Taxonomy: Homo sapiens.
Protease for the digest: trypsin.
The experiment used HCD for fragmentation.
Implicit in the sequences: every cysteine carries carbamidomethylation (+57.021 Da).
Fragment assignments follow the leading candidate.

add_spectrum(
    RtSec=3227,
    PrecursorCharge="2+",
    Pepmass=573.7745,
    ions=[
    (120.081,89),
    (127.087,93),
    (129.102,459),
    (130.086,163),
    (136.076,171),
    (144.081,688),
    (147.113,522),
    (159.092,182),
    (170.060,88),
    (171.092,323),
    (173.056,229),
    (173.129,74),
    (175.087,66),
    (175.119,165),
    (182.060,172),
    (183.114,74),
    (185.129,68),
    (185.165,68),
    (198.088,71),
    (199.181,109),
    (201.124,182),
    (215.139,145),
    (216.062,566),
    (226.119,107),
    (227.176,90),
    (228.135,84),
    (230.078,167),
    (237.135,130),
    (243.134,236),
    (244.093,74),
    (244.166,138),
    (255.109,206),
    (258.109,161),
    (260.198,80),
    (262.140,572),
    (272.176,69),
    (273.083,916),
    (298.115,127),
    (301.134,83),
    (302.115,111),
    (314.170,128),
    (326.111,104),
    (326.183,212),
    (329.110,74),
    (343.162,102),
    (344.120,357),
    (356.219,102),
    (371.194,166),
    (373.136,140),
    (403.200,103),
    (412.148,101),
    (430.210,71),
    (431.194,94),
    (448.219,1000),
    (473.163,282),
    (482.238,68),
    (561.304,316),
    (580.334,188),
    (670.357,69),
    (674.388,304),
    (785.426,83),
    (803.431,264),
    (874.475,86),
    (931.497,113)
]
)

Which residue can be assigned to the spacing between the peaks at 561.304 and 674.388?
Between the peaks lies a gap of 113.084, matching leucine or isoleucine (L/I), for which the residue mass is 113.084.

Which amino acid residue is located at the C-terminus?
K = lysine.

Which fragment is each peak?
147.113 y(1), 262.140 y(2), 448.219 y(3), 561.304 y(4), 674.388 y(5), 803.431 y(6), 874.475 y(7), 931.497 y(8), 216.062 b(2), 273.083 b(3), 344.120 b(4), 473.163 b(5), 129.102 y(1)-H2O, 130.086 y(1)-NH3, 430.210 y(3)-H2O, 431.194 y(3)-NH3, 785.426 y(6)-H2O, 326.111 b(4)-H2O, 173.056 int(DG), 199.181 int(LI-CO), 215.139 int(EL-CO), 227.176 int(LI), 243.134 int(EL), 244.093 int(DGA), 258.109 int(GAE), 302.115 int(WD), 314.170 int(AEL), 356.219 int(ELI), 371.194 int(GAEL), 373.136 int(DGAE), 159.092 Imm-W

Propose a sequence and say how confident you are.
(carb)-GDGAELIWDK
How sure: confident, 99%

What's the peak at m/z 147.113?
m/z 147.113 represents y(1), namely the last residue (K), charge 1+.

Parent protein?
SUMO-activating enzyme subunit 2 (UBA2, Q9UBT2), residues 337 to 346.

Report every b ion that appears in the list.
b2, b3, b4 and b5.

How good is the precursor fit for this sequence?
Compared with the calculated m/z (573.7749), the error amounts to -0.7 ppm.